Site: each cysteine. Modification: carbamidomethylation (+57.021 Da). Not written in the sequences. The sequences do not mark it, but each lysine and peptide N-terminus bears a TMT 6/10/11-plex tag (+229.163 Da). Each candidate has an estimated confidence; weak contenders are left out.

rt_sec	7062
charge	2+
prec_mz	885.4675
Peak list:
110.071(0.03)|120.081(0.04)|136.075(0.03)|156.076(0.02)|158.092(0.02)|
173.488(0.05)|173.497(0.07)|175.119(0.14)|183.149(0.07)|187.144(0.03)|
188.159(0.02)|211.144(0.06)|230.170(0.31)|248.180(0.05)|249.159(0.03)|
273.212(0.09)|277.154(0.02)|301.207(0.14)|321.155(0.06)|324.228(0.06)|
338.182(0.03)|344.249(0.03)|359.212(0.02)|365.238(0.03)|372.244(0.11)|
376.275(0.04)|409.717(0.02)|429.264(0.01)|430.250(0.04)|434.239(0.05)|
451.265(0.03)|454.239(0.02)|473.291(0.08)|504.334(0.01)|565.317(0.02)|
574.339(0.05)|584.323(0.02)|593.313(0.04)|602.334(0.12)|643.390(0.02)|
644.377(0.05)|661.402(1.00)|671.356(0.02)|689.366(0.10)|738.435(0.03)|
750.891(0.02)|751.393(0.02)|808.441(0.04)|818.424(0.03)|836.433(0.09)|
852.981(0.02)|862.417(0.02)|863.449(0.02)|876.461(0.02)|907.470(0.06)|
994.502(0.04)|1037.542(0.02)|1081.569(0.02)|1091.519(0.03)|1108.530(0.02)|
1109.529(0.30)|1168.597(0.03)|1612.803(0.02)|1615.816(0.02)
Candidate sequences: {"AATESFASDPILYR": 0.99}
Molecular formula: C77[13C]4H125N18[15N]O25; Monoisotopic mass: 1768.9199 Da; Error: +0.3 ppm; Cleavages seen: 12 of 13; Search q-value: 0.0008; Species: Sus scrofa; Measured neutral mass: 1768.920 Da
Peak assignments:
ion	m/z
imm. F	120.081
imm. Y	136.075
y1-NH3	158.092
y1	175.119
int(PI-CO)	183.149
int(PI)	211.144
tag ion	230.170
int(LY-CO)	249.159
a1	273.212
int(LY)	277.154
b1	301.207
y2-NH3	321.155
int(PIL)	324.228
y2	338.182
a2	344.249
b2	372.244
y3-NH3	434.239
y3	451.265
b3	473.291
a4	574.339
b4-H2O	584.323
b4	602.334
y5-NH3	644.377
y5	661.402
b5-H2O	671.356
b5	689.366
a6	808.441
b6-H2O	818.424
b6	836.433
p-H2O^2+	876.461
b7	907.470
b8	994.502
y9	1081.569
b9-H2O	1091.519
b9	1109.529
y10	1168.597

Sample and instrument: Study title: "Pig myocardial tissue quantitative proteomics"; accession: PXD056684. The analysed material came from Sus scrofa domesticus. The protease used was trypsin. Data were collected with HCD fragmentation on Orbitrap Fusion.